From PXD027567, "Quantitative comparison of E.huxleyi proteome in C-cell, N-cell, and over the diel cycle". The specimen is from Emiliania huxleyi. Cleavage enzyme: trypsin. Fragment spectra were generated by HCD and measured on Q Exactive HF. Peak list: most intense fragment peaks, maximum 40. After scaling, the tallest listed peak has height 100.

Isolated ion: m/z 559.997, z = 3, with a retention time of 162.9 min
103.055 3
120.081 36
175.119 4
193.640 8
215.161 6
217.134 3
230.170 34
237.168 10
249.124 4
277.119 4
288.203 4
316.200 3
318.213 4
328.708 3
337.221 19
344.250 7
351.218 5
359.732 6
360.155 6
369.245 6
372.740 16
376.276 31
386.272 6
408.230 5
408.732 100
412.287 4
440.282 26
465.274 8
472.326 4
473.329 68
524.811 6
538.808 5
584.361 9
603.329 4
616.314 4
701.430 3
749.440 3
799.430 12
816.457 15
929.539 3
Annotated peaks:
mz,ion
376.276,y1 +K(+229.16)
473.329,y2 +P
237.168,y2²⁺
749.440,y4 +FE
386.272,b1 +(+229.16)-R
193.640,b1²⁺
701.430,b4 +APF
351.218,b4²⁺
816.457,b5 +D
408.732,b5²⁺
929.539,b6 +L
465.274,b6²⁺
538.808,b7²⁺ +F
603.329,b8²⁺ +E
584.361,y3-H2O
440.282,b2-NH3
799.430,b5-NH3
249.124,internal FE-CO
277.119,internal FE
360.155,internal PFD
120.081,immonium F
230.170,intact tag
First choice: (+229.16)-RAPFDLFEPK(+229.16) (99%)
PTMs: a TMT 6/10/11-plex tag on the N-terminus and a TMT 6/10/11-plex tag on K10
Chemical formula: C74[13C]8H126N16[15N]2O19
Residues whose order the peaks leave open: A2-F4